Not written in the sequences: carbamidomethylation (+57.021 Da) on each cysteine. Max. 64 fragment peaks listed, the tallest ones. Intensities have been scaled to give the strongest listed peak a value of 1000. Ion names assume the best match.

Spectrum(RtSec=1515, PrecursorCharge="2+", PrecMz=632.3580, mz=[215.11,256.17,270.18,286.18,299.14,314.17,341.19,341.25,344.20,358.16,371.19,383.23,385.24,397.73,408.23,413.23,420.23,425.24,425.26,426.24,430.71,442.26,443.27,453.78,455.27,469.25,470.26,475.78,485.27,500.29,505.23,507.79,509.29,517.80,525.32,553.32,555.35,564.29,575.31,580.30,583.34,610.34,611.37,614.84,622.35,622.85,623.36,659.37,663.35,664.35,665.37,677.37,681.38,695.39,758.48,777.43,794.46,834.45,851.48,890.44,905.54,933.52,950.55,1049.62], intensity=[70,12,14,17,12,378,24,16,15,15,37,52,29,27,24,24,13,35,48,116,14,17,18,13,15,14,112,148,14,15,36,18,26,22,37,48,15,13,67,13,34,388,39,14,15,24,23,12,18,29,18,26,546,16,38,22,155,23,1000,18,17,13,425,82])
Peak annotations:
851.48 y8
681.38 y6
950.55 y9
610.34 y5
314.17 b3
794.46 y7
475.78 y9++
426.24 y8++
470.26 b5
1049.62 y10
215.11 b2
553.32 y4
425.26 y3
525.32 y10++
583.34 b6
664.35 y6-NH3
385.24 a4
397.73 y7++
341.19 y6++
408.23 y3-NH3
413.23 b4
623.36 p-H2O++
834.45 y8-NH3
777.43 y7-NH3
442.26 a5
286.18 a3
555.35 a6
270.18 int VGI
933.52 y9-NH3
256.17 int VVG
Candidates:
1. DVVVGIAGQHIR - secure
PTMs: none | Chemical formula: C55H94N18O16 | Monoisotopic mass: 1262.7095 Da | Mass error: -6.4 ppm | Intensity explained: 84% | Backbone bonds with an ion: 8 of 11 | Residues whose order the peaks leave open: D1-V2, H10-R12

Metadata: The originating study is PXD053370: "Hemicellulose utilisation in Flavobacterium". Sampled organism(s): Flavobacterium sp. F52. Digestion enzyme: trypsin. Instrument of acquisition: Orbitrap Fusion.